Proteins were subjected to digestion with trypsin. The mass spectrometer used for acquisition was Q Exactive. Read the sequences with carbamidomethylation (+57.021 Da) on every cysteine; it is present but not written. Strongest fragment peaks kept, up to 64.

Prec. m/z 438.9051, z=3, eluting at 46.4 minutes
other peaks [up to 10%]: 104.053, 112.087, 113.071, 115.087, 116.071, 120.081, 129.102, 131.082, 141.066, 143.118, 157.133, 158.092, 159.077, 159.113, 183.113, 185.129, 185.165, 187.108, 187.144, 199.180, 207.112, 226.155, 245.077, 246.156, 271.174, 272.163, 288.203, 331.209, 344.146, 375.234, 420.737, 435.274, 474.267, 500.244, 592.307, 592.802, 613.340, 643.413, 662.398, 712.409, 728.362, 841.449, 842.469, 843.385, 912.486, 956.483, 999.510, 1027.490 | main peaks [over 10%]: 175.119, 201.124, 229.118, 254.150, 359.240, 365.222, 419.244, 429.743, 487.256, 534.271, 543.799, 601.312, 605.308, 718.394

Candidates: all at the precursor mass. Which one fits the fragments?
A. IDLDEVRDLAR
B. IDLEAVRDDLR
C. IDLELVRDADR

A.

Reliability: confident, 99%
Fragment assignments: 112.087 [imm R-NH3], 157.133 [int LA-CO], 158.092 [y1-NH3], 175.119 [y1], 185.129 [int LA], 201.124 [a2], 229.118 [b2], 245.077 [int DE], 246.156 [y2], 344.146 [int DLD], 359.240 [y3], 365.222 [y6++], 420.737 [y7-H2O++], 429.743 [y7++], 474.267 [y4], 487.256 [y8++], 500.244 [int DEVR], 543.799 [y9++], 592.307 [y10-H2O++], 592.802 [y10-NH3++], 601.312 [y10++], 613.340 [y5-NH3], 712.409 [y6-NH3], 841.449 [b7]